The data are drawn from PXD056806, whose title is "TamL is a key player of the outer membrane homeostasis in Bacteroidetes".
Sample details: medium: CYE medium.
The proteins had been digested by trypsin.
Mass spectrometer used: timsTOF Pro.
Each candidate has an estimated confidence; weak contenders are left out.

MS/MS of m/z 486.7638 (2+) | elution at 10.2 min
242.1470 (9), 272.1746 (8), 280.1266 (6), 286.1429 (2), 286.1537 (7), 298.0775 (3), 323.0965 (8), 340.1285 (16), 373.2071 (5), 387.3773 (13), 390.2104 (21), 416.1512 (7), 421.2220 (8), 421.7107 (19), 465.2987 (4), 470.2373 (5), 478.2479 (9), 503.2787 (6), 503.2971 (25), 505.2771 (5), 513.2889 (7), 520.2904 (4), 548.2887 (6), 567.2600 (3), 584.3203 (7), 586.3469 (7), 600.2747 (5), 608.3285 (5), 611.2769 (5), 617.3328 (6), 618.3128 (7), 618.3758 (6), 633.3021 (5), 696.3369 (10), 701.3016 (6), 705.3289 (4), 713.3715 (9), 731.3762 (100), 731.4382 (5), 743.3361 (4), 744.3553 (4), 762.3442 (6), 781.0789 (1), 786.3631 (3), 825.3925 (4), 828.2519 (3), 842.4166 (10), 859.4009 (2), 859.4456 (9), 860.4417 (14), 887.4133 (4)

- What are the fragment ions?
  y(3) (390.2104) | y(4) (503.2971) | y(5) (617.3328) | y(6) (731.3762) | y(7) (859.4456) | b(2) (242.1470) | b(4) (470.2373) | y(2)-NH3 (286.1537) | y(6)-H2O (713.3715) | y(7)-NH3 (842.4166) | y(7)-H2O 2+ (421.2220) | y(7)-NH3 2+ (421.7107) | precursor-NH3 2+ (478.2479)

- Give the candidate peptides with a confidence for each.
  LQNNLSQR 0.99

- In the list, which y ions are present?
  y3, y4, y5, y6 and y7.

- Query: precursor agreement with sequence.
  The computed m/z is 486.7647; the error is therefore -1.8 ppm.